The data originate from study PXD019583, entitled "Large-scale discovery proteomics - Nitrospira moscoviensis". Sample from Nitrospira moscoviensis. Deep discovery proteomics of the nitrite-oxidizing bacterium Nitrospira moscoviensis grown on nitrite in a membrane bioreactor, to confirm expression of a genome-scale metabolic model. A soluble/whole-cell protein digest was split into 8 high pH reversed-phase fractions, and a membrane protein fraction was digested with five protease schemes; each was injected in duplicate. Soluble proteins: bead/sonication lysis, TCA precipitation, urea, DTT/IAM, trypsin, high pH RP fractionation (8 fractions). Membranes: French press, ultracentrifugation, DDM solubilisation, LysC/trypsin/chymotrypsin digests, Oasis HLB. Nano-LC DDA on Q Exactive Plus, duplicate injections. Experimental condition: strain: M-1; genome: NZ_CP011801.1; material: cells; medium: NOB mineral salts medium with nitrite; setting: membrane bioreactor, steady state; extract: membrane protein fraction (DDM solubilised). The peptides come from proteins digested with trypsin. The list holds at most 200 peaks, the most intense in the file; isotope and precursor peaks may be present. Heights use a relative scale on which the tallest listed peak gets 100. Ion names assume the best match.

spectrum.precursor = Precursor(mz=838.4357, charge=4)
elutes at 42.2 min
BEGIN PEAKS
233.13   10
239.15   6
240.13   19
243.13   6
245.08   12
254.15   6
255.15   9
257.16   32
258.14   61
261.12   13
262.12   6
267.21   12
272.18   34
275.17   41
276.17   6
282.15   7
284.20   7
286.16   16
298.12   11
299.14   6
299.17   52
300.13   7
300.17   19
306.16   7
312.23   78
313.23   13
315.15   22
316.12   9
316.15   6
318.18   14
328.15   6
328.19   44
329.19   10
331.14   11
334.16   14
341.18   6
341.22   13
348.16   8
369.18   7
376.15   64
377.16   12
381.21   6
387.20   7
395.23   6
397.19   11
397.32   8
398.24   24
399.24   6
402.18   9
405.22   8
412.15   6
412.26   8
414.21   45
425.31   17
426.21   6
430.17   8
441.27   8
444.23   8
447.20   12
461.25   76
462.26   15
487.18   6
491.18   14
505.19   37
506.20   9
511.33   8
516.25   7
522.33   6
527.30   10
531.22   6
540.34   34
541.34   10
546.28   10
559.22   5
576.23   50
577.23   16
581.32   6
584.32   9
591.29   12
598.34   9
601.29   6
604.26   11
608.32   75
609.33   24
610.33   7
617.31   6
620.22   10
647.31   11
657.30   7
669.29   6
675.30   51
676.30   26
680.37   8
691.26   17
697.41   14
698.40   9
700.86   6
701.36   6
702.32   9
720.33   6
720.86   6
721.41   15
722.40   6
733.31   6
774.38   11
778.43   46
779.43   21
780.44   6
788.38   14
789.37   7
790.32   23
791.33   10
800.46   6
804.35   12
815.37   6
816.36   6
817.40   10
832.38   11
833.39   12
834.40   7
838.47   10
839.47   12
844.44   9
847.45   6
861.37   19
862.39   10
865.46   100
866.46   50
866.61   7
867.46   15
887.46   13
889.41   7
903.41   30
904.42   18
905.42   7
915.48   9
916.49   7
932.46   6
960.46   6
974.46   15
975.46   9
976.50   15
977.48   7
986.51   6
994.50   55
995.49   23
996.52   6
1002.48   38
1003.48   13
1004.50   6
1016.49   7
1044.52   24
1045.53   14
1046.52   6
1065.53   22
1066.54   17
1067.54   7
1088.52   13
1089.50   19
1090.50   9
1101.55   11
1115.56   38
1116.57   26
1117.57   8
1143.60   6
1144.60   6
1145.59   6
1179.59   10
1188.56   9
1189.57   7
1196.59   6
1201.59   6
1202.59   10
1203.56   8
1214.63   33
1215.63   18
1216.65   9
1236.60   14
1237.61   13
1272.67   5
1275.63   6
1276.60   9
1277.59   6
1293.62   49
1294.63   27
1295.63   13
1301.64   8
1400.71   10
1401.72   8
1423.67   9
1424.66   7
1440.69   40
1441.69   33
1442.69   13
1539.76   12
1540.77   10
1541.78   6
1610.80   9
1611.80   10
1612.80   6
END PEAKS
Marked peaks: 275.17 y(2) +QK; 461.25 y(3) +W; 608.32 y(4) +F; 721.41 y(5) +L; 778.43 y(6) +G; 865.46 y(7) +S; 994.50 y(8) +E; 1065.53 y(9) +A; 1179.59 y(10) +N; 1236.60 y(11) +G; 1293.62 y(12) +G; 647.31 y(12)^2; 1440.69 y(13) +F; 720.86 y(13)^2; 1539.76 y(14) +V; 1610.80 y(15) +A; 312.23 b(3) +VIV; 425.31 b(4) +L; 540.34 b(5) +D; 800.46 b(7) +PY; 915.48 b(8) +D; 1044.52 b(9) +E; 1115.56 b(10) +A; 1214.63 b(11) +V; 1400.71 b(12) +W; 257.16 y(2)-18; 258.14 y(2)-17; 444.23 y(3)-17; 591.29 y(4)-17; 847.45 y(7)-18; 976.50 y(8)-18; 977.48 y(8)-17; 1275.63 y(12)-18; 1276.60 y(12)-17; 1423.67 y(13)-17; 1145.59 y(21)-17^2; 522.33 b(5)-18; 397.32 a(4); 233.13 PY-28 internal; 245.08 DE internal; 261.12 PY internal; 262.12 FGG internal; 272.18 WI-28 internal; 284.20 IAV internal; 286.16 VW internal; 299.17 NIA internal; 300.13 GGNA internal; 300.17 WI internal; 306.16 FW-28 internal; 315.15 WQ internal; 316.12 DEA internal; 318.18 AVF internal; 328.19 VLD internal; 334.16 FW internal; 341.22 INI internal; 376.15 DPY internal; 398.24 NIAV internal; 405.22 SGLF internal; 412.26 INIA internal; 414.21 WIN internal; 441.27 IVLD internal; 491.18 DPYD internal; 505.19 PYDE internal; 527.30 WINI internal; 576.23 PYDEA internal; 675.30 PYDEAV internal; 276.17 y(2) 13C; 313.23 b(3) 13C; 316.15 WQ internal 13C; 329.19 VLD internal 13C; 377.16 DPY internal 13C; 399.24 NIAV internal 13C; 506.20 PYDE internal 13C; 541.34 b(5) 13C; 577.23 PYDEA internal 13C; 609.33 y(4) 13C; 610.33 y(4) 13C2; 676.30 PYDEAV internal 13C; 779.43 y(6) 13C; 780.44 y(6) 13C2; 866.46 y(7) 13C; 867.46 y(7) 13C2; 1045.53 b(9) 13C; 1066.54 y(9) 13C; 1067.54 y(9) 13C2; 1116.57 b(10) 13C; 1117.57 b(10) 13C2; 1215.63 b(11) 13C; 1216.65 b(11) 13C2; 1237.61 y(11) 13C; 1294.63 y(12) 13C; 1295.63 y(12) 13C2; 1401.72 b(12) 13C; 1441.69 y(13) 13C; 1442.69 y(13) 13C2; 1540.77 y(14) 13C; 1611.80 y(15) 13C; 1612.80 y(15) 13C2
Candidate peptides:
#1 VIVLDPYDEAVWINIAVFGGNAESGLFWQK (almost certain, 99%)
Molecular formula: C159H232N36O44; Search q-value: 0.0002; Source protein: Uncharacterized protein (NITMOv2_4475, A0A0K2GIZ3); Residues: 49-78; Precursor neutral mass: 3349.714 Da